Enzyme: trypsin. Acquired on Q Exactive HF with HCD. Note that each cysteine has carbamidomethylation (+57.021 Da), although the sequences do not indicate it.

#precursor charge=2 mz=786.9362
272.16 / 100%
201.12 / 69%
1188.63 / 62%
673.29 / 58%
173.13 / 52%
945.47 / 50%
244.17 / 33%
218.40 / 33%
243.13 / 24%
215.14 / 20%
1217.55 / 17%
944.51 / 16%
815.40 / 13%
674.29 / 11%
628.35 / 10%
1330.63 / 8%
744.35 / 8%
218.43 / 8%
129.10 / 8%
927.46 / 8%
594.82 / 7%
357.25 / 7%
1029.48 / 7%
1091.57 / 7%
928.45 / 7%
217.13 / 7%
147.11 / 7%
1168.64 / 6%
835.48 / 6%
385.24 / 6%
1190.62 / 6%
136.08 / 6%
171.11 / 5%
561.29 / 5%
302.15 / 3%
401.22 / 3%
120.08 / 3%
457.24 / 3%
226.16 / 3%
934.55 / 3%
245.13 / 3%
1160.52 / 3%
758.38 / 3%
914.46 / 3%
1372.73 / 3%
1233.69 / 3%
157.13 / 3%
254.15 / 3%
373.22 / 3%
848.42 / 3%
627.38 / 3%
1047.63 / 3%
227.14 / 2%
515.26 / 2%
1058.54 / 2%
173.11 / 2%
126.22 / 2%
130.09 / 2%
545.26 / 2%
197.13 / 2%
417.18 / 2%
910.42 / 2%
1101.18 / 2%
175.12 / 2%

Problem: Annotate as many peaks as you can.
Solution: b3+ 272.16, b2+ 201.12, y11+ 1188.63, a2+ 173.13, y2+ 244.17, int. LT 215.14, y9+ 944.51, int. PFGVNL 628.35, y1-H2O+ 129.10, y11++ 594.82, a4+ 357.25, y10+ 1091.57, int. PF-CO 217.13, y1+ 147.11, b4+ 385.24, int. VA 171.11, y5+ 561.29, int. PFG 302.15, int. PFGV 401.22, immonium F 120.08, y2-H2O+ 226.16, int. PF 245.13, b3-H2O+ 254.15, y2-NH3+ 227.14, int. PFGVN 515.26, y1-NH3+ 130.09, int. LT-H2O 197.13

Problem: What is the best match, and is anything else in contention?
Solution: TVALPFGVNLTTDPK, 99%
Likely co-fragmented peptide: IEIGMDVAASEFYK [z=2] - b2+ 243.13, y3+ 457.24, y6+ 744.35, y7+ 815.40, y8+ 914.46, y10+ 1160.52, y11+ 1217.55, y12+ 1330.63